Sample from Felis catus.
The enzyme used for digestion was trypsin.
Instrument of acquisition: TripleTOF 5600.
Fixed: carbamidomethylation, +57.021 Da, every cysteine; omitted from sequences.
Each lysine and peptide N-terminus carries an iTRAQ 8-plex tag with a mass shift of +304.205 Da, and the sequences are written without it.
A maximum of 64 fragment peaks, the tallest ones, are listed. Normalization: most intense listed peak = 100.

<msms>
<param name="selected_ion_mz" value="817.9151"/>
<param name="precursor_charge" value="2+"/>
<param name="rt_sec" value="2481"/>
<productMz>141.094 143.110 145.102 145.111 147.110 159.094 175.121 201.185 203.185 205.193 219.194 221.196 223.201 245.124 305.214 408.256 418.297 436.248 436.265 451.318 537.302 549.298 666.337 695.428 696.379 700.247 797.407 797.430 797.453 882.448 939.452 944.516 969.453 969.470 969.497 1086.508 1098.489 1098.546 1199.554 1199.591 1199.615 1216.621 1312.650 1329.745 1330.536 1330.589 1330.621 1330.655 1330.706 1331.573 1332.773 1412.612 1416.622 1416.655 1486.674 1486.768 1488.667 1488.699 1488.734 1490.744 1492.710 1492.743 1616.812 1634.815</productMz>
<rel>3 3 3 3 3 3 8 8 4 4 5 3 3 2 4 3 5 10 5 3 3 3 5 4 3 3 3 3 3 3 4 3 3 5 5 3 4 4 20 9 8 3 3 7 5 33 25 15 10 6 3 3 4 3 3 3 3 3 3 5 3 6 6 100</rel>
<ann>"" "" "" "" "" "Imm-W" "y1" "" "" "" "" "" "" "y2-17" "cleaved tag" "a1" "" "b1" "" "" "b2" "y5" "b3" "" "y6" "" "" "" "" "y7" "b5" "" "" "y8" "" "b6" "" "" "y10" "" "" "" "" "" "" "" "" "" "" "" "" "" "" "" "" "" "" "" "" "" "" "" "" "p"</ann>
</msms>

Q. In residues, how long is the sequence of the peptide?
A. 11 residues in total.

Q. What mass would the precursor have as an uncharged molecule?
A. 1633.816 Da. Working: subtract the proton mass 1.00728 from the m/z, then multiply by 2.

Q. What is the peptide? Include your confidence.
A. MTESWFSSLSR - very strong

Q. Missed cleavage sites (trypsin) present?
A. Zero missed sites.

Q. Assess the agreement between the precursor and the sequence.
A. The error is +4.9 ppm, given a calculated m/z of 817.9111.

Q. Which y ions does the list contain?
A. y1, y5, y6, y7, y8 and y10.

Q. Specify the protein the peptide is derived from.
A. 26S proteasome non-ATPase regulatory subunit 5 (PSMD5, A0ABI7X074), residues 383 to 393.